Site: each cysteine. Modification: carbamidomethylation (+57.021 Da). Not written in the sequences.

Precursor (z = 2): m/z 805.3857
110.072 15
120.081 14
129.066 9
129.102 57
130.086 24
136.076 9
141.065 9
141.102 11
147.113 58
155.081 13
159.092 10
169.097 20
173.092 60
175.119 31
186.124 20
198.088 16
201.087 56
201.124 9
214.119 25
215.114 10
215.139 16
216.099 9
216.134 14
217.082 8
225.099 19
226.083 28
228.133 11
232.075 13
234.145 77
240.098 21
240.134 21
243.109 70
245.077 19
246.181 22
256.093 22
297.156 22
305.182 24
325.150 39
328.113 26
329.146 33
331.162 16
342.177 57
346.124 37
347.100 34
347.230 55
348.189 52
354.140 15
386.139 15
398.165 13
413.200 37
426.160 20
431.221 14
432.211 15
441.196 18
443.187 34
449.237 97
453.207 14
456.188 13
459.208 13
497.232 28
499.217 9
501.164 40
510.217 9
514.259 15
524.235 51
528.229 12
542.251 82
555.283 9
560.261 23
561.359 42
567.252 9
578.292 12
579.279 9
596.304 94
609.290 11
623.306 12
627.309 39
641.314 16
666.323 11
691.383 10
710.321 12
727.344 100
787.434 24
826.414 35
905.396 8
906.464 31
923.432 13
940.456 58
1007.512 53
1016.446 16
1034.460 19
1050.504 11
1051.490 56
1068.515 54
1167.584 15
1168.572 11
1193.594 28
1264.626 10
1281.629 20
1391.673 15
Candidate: AEQNVQNVMFTNSK
P(correct): 0.99
Mods: none
Molecular formula: C67H108N20O24S
Calculated monoisotopic mass: 1608.7566 Da
Precursor error: +0.2 ppm
Explained intensity: 51%
Protein match: Mitochondrial GTPase 1 (LOC118275407, A0A2H1VJ84)
Position in protein: 99-112
Species: Spodoptera frugiperda
Measured neutral mass: 1608.757 Da
Fragment ions: {"imm F": 120.081, "y1-H2O": 129.102, "y1-NH3": 130.086, "y1": 147.113, "a2": 173.092, "int(NV-CO)": 186.124, "int(TN-H2O)": 198.088, "b2": 201.087, "int(NV)": 214.119, "int(QN-CO)": 215.114, "int(TN)": 216.099, "y2-H2O": 216.134, "int(VQ)": 228.133, "y2": 234.145, "int(QN)": 243.109, "b3": 329.146, "y3-NH3": 331.162, "int(QNV)": 342.177, "y3": 348.189, "b4-NH3": 426.160, "y4-H2O": 431.221, "y4-NH3": 432.211, "b4": 443.187, "y4": 449.237, "y5-H2O": 578.292, "y5-NH3": 579.279, "y5": 596.304, "y11++": 641.314, "y6-NH3": 710.321, "y6": 727.344, "y7": 826.414, "y8-NH3": 923.432, "y8": 940.456, "y9-H2O": 1050.504, "y9-NH3": 1051.490, "y9": 1068.515, "y10": 1167.584, "y11": 1281.629, "y12-H2O": 1391.673}

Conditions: The study covers Spodoptera frugiperda and Trichoplusia ni. Experimental condition: strain: Sf21; material: cells; extract: tryptic peptides, high pH reversed-phase prefractionated; method: MaxQuant Andromeda peak list, HCD FTMS. Proteins were cut into peptides with trypsin. The software merged each recognised isotope cluster into one peak at charge 1.